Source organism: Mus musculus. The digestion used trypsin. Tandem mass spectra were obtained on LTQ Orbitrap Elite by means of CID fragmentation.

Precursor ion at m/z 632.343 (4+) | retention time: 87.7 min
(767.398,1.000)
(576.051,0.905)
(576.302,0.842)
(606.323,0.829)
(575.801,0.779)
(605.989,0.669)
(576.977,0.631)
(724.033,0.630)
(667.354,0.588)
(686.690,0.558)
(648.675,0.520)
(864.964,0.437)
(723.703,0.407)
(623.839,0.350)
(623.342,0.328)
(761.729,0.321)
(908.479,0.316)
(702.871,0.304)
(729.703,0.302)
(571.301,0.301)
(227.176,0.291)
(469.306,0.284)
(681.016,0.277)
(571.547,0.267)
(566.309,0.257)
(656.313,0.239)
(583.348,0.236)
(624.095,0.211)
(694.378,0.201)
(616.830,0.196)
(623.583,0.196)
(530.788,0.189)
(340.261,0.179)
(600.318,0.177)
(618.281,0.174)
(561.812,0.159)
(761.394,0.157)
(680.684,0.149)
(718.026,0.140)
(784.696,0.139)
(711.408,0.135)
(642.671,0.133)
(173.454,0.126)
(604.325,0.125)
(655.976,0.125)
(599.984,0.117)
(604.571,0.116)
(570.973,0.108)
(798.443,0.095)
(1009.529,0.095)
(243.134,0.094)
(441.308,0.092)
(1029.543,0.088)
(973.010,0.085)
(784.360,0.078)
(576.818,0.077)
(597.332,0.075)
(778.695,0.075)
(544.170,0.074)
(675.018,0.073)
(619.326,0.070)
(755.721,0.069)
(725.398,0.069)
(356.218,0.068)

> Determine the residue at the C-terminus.
R = arginine.

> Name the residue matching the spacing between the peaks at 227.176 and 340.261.
The observed gap, 113.085, agrees with the residue mass of leucine or isoleucine (L/I), 113.084.

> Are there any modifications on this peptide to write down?
No modification to report.

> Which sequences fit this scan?
LLLENGASPNLATTAGHTPLHTAAR [0.99]

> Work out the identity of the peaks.
530.788 -> y10^2, 566.309 -> y11^2, 616.830 -> y12^2, 667.354 -> y13^2, 702.871 -> y14^2, 864.964 -> y17^2, 576.977 -> y17^3, 908.479 -> y18^2, 605.989 -> y18^3, 648.675 -> y20^3, 686.690 -> y21^3, 729.703 -> y22^3, 767.398 -> y23^3, 575.801 -> y23^4, 227.176 -> b2, 340.261 -> b3, 469.306 -> b4, 583.348 -> b5, 711.408 -> b7, 798.443 -> b8, 1009.529 -> b10, 623.342 -> b6-NH3, 694.378 -> b7-NH3, 441.308 -> a4, 243.134 -> int LE, 356.218 -> int LLE, 576.051 -> y23^4 M+1, 576.302 -> y23^4 M+2, 606.323 -> y18^3 M+1